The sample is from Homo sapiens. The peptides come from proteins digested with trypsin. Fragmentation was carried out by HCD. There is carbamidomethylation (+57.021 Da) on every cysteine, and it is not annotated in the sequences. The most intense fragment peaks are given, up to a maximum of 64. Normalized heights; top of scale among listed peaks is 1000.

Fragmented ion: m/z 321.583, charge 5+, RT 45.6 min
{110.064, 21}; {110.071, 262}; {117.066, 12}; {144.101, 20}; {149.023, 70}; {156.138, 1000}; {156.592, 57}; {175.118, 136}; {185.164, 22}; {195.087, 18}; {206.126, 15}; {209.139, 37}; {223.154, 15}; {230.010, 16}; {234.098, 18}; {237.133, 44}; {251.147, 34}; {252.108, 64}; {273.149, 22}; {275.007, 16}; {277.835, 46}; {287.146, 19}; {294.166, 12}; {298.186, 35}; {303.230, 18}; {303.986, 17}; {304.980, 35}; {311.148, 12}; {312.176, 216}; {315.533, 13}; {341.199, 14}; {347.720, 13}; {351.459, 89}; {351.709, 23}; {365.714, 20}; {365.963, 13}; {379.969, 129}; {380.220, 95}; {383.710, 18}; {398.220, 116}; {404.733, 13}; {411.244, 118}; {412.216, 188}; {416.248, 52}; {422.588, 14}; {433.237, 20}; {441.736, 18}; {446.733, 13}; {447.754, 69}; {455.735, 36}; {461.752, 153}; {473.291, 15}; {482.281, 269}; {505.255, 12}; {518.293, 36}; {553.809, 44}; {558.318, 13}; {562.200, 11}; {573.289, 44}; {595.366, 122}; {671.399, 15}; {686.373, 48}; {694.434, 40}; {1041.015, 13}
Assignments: y1 at 175.118, y2 at 312.176, y2++ at 156.592, y3 at 411.244, y3++ at 206.126, y4 at 482.281, y5 at 595.366, y5++ at 298.186, y6 at 694.434, y6++ at 347.720, y7++ at 416.248, y7+++ at 277.835, y8+++ at 315.533, y11+++ at 422.588, b9++ at 455.735, y2-H2O at 294.166, b9-H2O++ at 446.733, a2 at 117.066, int. GGH at 252.108, imm H at 110.071
Putative peptide: SGGHIAHLHVLAVHR
P(correct): 99%
PTMs: none | Calculated mass: 1602.8855 Da | Matched intensity: 37% | Species: Homo sapiens | Precursor neutral mass: 1602.879 Da | Residues the ladder does not order: S1-H4, I5-H7